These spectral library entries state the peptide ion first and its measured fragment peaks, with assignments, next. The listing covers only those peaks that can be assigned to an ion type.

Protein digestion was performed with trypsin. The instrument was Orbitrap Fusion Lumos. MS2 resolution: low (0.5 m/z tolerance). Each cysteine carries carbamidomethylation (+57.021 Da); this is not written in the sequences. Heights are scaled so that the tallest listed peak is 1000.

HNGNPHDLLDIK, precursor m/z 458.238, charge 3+
    110.2: 1000 [H immonium]
    129.1: 374 [y(1)-18]
    147.1: 730 [y(1)]
    155.1: 52 [b(3)^2+]
    235.1: 93 [b(2)-17]
    242.2: 154 [y(2)-18]
    252.2: 132 [b(2)]
    260.2: 555 [y(2)]
    329.0: 81 [b(6)^2+]
    386.7: 765 [b(7)^2+]
    423.2: 170 [b(4)]
    443.3: 466 [b(8)^2+]
    499.6: 96 [b(9)^2+]
    520.2: 118 [b(5)]
    557.3: 279 [b(10)^2+]
Estimated confidence: firm

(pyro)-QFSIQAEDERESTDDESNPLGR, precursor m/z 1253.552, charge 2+
    112.1: 51 [b(1)]
    175.1: 157 [y(1)]
    232.1: 92 [y(2)]
    328.0: 47 [b(3)-18]
    346.1: 54 [b(3)]
    424.2: 45 [y(4)-18]
    425.3: 321 [y(4)-17]
    431.2: 169 [a(4)]
    441.2: 138 [b(4)-18]
    442.2: 295 [b(4)-17 or y(4)]
    459.2: 91 [b(4)]
    539.2: 111 [y(5)-17]
    556.4: 89 [y(5)]
    587.2: 49 [b(5)]
    643.3: 281 [y(6)]
    658.3: 89 [b(6)]
    738.5: 298 [y(13)^2+]
    772.3: 896 [y(7)]
    787.3: 56 [b(7)]
    793.9: 160 [y(14)-18^2+]
    802.9: 1000 [y(14)^2+]
    851.5: 63 [y(15)-18^2+]
    860.3: 84 [y(15)^2+]
    887.4: 501 [y(8)]
    1619.6: 85 [b(14)]
    1734.6: 64 [b(15)]
Estimated confidence: firm